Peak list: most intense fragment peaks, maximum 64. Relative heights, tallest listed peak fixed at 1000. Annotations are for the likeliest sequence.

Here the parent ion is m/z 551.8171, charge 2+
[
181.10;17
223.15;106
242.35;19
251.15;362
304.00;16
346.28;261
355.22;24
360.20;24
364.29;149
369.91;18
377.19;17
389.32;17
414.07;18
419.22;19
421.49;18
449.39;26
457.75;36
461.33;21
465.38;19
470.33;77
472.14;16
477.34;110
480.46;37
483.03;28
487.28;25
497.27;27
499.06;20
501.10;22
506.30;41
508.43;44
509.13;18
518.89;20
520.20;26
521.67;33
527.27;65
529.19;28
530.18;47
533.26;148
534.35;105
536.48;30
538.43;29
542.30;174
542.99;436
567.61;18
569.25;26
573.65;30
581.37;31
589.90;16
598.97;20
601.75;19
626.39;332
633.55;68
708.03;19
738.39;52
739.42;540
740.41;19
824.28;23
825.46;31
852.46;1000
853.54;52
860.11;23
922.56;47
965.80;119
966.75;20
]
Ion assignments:
* 470.33 = y4
* 569.25 = y5
* 626.39 = y6
* 739.42 = y7
* 852.46 = y8
* 965.80 = y9
* 251.15 = b2
* 364.29 = b3
* 477.34 = b4
* 633.55 = b6
* 922.56 = b9
* 346.28 = b3-H2O
* 223.15 = a2
* 449.39 = a4
* 542.99 = prec-H2O²⁺
* 740.41 = y7+i
* 853.54 = y8+i
* 966.75 = y9+i
Candidate sequences:
* HLIIGVSSDR[+6.0201] (99%)
Modified residues: a heavy SILAC label on R10
Molecular formula: C41[13C]6H81N15O15
Mass error: -3.8 ppm
Share of listed intensity explained: 71%
From protein: ATP synthase F(1) complex subunit gamma, mitochondrial (Atp5f1c, Q91VR2)
Protein positions: 91-100
Organism: Mus musculus
Measured neutral mass: 1101.620 Da
Order not fixed by the main ion series: S7-D9

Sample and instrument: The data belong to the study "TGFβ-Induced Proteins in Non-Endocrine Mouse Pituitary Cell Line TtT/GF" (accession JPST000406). The sample material stems from Mus musculus. Sample details: strain: TtT/GF; material: cultured cells; silac mix: vehicle (light) and TGFβ (heavy); fraction: fraction 12. The proteins were cleaved with trypsin. Analysis was carried out on LTQ Orbitrap. Fragments were measured at unit resolution, so match them within 0.5 m/z.